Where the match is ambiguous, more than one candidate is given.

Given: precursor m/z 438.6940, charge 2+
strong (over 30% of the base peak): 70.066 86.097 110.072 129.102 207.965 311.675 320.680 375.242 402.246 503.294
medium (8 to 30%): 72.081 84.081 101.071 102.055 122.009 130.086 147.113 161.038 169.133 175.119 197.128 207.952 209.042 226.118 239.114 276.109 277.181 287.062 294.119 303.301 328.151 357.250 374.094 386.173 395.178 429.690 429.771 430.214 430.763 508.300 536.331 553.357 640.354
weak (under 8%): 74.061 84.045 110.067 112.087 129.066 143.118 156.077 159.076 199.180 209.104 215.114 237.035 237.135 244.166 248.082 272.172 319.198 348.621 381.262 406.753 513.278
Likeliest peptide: SC[Methylthio]HTGLGR, very strong
PTMs: methylthio (MMTS) blocking on C2
Chemical formula: C33H57N13O11S2
Explained intensity: 49%
Neutral mass: 875.373 Da
Order not fixed by the main ion series: G5-G7
Peak annotations:
y1: 175.119
y4: 402.246
y5: 503.294
y6: 640.354
y6²⁺: 320.680
y7²⁺: 395.178
b2: 237.035
b3: 374.094
y2-NH3: 215.114
y6-H2O²⁺: 311.675
y7-H2O²⁺: 386.173
a2: 209.042
precursor-H2O²⁺: 429.690
internal TG: 159.076
internal HT: 239.114
internal C[Methylthio]H: 287.062
imm(T): 74.061
imm(L/I): 86.097
imm(H): 110.072
imm(R-NH3): 112.087

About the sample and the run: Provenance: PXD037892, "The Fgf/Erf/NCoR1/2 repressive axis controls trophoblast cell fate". The analysed material came from Mus musculus. Recorded for this sample: strain: TSGFP trophoblast stem cell line; material: trophoblast stem cells; genotype: Tbl1x-3xFlag overexpression; treatment: PD0325901; dose: 3 µM; extract: anti-FLAG co-immunoprecipitation of nuclear extract, on-bead digest; method: Q Exactive HF. The proteins underwent trypsin digestion. Fragmentation technique: HCD.